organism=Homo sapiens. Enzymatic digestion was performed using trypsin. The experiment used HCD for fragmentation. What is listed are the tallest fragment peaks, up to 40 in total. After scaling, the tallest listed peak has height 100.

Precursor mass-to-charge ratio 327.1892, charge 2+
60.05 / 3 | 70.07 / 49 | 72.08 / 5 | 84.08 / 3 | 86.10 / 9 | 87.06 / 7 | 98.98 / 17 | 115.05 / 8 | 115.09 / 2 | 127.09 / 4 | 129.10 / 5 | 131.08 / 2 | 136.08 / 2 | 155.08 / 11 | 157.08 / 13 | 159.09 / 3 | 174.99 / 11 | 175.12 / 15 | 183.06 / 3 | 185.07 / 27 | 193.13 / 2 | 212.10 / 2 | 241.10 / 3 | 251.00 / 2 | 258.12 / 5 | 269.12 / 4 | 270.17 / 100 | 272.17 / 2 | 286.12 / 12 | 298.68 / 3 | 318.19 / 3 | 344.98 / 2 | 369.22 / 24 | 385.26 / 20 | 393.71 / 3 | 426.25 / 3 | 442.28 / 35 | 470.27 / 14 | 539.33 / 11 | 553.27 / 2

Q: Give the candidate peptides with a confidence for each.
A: GGPGPLR (98%)

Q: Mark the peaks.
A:
70.07  immonium P
86.10  immonium L/I
87.06  a2
115.05  b2
127.09  internal GP-CO
155.08  internal GP
175.12  y1
212.10  b3
269.12  b4
270.17  y5^2
298.68  y6^2
318.19  parent-H2O^2
385.26  y3
442.28  y4
539.33  y5

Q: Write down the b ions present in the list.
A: b2, b3 and b4.

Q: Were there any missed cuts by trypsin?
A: No.

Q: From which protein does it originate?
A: Zinc finger protein ZXDC (ZXDC, Q2QGD7), residues 19 to 25 (not unique: other genes encoding it, 1).